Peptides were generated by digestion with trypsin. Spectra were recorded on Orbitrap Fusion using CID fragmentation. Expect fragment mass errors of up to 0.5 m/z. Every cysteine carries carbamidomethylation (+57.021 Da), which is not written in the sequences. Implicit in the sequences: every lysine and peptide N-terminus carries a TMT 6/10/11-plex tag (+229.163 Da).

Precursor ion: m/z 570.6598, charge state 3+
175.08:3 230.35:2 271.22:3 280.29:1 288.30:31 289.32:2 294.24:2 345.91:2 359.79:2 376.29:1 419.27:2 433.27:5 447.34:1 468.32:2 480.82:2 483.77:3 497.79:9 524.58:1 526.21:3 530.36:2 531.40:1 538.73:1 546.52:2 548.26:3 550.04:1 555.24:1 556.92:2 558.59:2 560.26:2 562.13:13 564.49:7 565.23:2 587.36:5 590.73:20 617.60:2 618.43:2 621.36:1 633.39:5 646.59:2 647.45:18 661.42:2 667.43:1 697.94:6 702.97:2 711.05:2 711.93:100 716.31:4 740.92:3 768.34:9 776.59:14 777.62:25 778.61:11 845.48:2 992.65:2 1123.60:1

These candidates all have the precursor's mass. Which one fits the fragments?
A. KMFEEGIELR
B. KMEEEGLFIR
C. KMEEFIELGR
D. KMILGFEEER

Option: A; peptide: KMFEEGIELR.

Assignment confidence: 99%
Interpreted peaks:
m/z 175.08: y1
m/z 271.22: y2-17
m/z 288.30: y2
m/z 359.79: b2^2
m/z 433.27: b3^2
m/z 497.79: b4^2
m/z 562.13: y9^2 or b5^2
m/z 590.73: b6^2
m/z 647.45: b7^2
m/z 711.93: b8^2
m/z 716.31: y6
m/z 768.34: b9^2
m/z 845.48: y7